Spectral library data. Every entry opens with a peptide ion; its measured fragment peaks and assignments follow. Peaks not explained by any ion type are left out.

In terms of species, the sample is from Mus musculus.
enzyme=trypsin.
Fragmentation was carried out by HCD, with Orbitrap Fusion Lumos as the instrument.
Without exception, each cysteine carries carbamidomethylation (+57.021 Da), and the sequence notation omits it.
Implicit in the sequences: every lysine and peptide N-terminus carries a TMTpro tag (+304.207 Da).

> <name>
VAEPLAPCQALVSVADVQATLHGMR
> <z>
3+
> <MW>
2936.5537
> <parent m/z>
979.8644
• Masse 110.071 Int. 5 imm H
• Masse 230.096 Int. 6 int(PC-CO)
• Masse 258.091 Int. 16 int(PC)
• Masse 305.214 Int. 5 cleaved tag
• Masse 363.181 Int. 5 y3
• Masse 376.289 Int. 4 a1
• Masse 386.149 Int. 32 int(PCQ)
• Masse 404.282 Int. 16 b1
• Masse 457.186 Int. 29 int(APCQ)
• Masse 475.321 Int. 11 b2
• Masse 500.240 Int. 8 y4
• Masse 570.271 Int. 8 int(PCQAL)
• Masse 604.363 Int. 54 b3
• Masse 701.415 Int. 4 b4
• Masse 714.372 Int. 5 y6
• Masse 785.411 Int. 7 y7
• Masse 786.508 Int. 6 a5
• Masse 814.500 Int. 34 b5
• Masse 857.541 Int. 4 a6
• Masse 885.537 Int. 100 b6
• Masse 913.470 Int. 8 y8
• Masse 1012.534 Int. 20 y9
• Masse 1127.567 Int. 13 y10
• Masse 1198.602 Int. 20 y11
• Masse 1297.666 Int. 9 y12
• Masse 1384.701 Int. 26 y13
• Masse 1483.761 Int. 10 y14
• Masse 1596.855 Int. 6 y15
Probability correct: 0.99

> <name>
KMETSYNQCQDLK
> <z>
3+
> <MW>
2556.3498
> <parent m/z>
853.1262
• Masse 305.215 Int. 35 cleaved tag
• Masse 404.124 Int. 16 int(CQD)
• Masse 451.320 Int. 100 y1
• Masse 499.303 Int. 20 b3²⁺
• Masse 549.828 Int. 17 b4²⁺
• Masse 564.404 Int. 95 y2
• Masse 593.343 Int. 29 b5²⁺
• Masse 674.876 Int. 15 b6²⁺
• Masse 679.431 Int. 48 y3
• Masse 731.901 Int. 21 b7²⁺
• Masse 737.516 Int. 17 b1
• Masse 790.464 Int. 13 y4-NH3
• Masse 795.927 Int. 25 b8²⁺
• Masse 807.488 Int. 32 y4
• Masse 967.523 Int. 35 y5
• Masse 997.481 Int. 13 b11²⁺
• Masse 997.984 Int. 27 b11²⁺ M+1
Probability correct: 0.99

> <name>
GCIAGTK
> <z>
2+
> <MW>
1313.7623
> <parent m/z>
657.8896
• Masse 305.215 Int. 56 cleaved tag
• Masse 362.236 Int. 33 b1
• Masse 451.321 Int. 94 y1
• Masse 522.268 Int. 65 b2
• Masse 552.368 Int. 27 y2
• Masse 607.357 Int. 42 a3
• Masse 609.391 Int. 100 y3
• Masse 635.352 Int. 73 b3
• Masse 680.427 Int. 79 y4
• Masse 706.389 Int. 86 b4
• Masse 763.412 Int. 36 b5
• Masse 793.511 Int. 25 y5
• Masse 864.460 Int. 38 b6
Probability correct: 0.99